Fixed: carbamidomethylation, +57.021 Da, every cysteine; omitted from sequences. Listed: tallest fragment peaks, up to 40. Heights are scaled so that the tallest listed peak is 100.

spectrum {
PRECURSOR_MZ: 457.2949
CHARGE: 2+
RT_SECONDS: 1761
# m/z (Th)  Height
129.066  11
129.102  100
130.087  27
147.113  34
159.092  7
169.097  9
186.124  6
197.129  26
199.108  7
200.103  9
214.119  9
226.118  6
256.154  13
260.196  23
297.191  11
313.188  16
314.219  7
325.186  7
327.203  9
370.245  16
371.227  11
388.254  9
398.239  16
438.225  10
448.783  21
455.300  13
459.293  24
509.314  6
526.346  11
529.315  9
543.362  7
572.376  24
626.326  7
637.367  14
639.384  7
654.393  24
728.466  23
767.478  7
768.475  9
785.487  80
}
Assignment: KGGVLAQIK
Confidence: 99%
Mods: none | Molecular formula: C41H76N12O11 | Precursor mass error: -0.4 ppm | Intensity explained: 76% | Observed mass: 912.575 Da | Residues whose order the peaks leave open: G3-V4
Identified fragments: 129.102 [y(1)-H2O], 130.087 [y(1)-NH3], 147.113 [y(1)], 169.097 [b(2)-NH3], 186.124 [b(2)], 200.103 [internal AQ], 214.119 [internal GGV], 226.118 [b(3)-NH3], 260.196 [y(2)], 313.188 [internal LAQ], 325.186 [b(4)-NH3], 327.203 [internal GGVL], 370.245 [y(3)-H2O], 371.227 [y(3)-NH3], 388.254 [y(3)], 448.783 [precursor-NH3++], 455.300 [b(5)], 459.293 [y(4)], 572.376 [y(5)], 637.367 [b(7)-NH3], 654.393 [b(7)], 728.466 [y(7)], 767.478 [b(8)], 785.487 [y(8)]

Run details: Sample origin: Homo sapiens. Protease for the digest: trypsin. The fragments were produced by HCD.